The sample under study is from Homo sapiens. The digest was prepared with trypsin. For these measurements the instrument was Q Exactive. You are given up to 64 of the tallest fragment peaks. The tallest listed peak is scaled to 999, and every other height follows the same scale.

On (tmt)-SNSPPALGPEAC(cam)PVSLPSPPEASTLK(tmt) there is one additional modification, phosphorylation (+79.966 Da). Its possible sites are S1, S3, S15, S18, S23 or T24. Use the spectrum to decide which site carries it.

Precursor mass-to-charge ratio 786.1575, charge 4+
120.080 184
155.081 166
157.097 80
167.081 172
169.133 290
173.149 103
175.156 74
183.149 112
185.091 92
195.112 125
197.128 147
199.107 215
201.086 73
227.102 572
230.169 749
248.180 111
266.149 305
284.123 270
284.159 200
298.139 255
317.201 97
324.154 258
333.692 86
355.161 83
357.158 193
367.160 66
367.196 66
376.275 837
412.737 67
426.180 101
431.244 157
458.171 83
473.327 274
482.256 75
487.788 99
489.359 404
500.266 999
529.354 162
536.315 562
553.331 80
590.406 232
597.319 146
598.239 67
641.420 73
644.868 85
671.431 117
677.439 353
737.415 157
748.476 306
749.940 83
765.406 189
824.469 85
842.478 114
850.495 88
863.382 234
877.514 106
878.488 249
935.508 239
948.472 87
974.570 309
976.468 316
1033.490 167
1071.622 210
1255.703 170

b1 at 317.201 and b2 at 431.244 can be matched with the modification on S3, but not with it on S1. The ion evidence from b6 at 863.382, b7 at 976.468 and b8 at 1033.490 matches a modified S3 and not a modification on S15. The fragment evidence, b6 at 863.382, b7 at 976.468 and y10 at 1255.703, agrees with S3 but not with S18. The modification is located at S3, i.e. (tmt)-SNS(ph)PPALGPEAC(cam)PVSLPSPPEASTLK(tmt).

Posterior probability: 0.99
Peak identities: 376.275 (y1), 489.359 (y2), 590.406 (y3), 677.439 (y4), 748.476 (y5), 877.514 (y6), 974.570 (y7), 487.788 (y7++), 1071.622 (y8), 536.315 (y8++), 1255.703 (y10), 317.201 (b1), 431.244 (b2), 598.239 (b3), 863.382 (b6), 976.468 (b7), 1033.490 (b8), 500.266 (b3-H3PO4), 597.319 (b4-H3PO4), 765.406 (b6-H3PO4), 878.488 (b7-H3PO4), 935.508 (b8-H3PO4), 948.472 (a7), 155.081 (GP internal), 157.097 (PS-CO internal), 167.081 (PS-H2O internal), 169.133 (PV-CO internal), 185.091 (PS internal), 195.112 (PP internal), 197.128 (PV internal), 199.107 (PE-CO internal), 201.086 (EA internal), 227.102 (PE internal), 266.149 (PPA internal), 284.123 (GPE internal), 284.159 (PVS internal), 298.139 (PEA internal), 324.154 (PPE internal), 355.161 (GPEA internal), 357.158 (C(cam)PV internal), 458.171 (PEAC(cam) internal), 230.169 (whole tag)